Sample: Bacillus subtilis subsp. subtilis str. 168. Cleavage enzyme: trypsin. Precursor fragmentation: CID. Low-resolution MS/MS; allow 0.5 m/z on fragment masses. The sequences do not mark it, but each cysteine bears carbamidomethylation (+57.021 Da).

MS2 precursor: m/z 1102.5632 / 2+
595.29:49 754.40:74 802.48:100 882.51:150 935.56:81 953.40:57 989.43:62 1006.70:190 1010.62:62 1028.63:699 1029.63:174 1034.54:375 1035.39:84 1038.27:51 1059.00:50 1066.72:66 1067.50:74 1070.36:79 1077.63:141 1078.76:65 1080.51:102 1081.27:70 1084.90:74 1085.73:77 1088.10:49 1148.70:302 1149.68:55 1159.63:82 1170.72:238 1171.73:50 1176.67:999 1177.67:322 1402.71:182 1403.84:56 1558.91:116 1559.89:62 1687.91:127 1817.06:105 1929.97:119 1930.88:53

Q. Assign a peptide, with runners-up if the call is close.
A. NIRFMCLVAAPEGVEELQK (99%)

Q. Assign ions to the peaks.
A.
- 1176.67: b10
- 1028.63: y9
- 1034.54: b8
- 1177.67: b10 M+1
- 1148.70: a10
- 1170.72: y11
- 1006.70: a8
- 1402.71: b12
- 1029.63: y9 M+1
- 1077.63: a9
- 1687.91: b15
- 1929.97: b17
- 1558.91: b14
- 1817.06: b16
- 802.48: y7
- 1035.39: b8 M+1
- 1159.63: b10-NH3
- 935.56: b7
- 1559.89: b14 M+1
- 1010.62: y9-H2O
- 1403.84: b12 M+1
- 1930.88: b17 M+1
- 1171.73: y11 M+1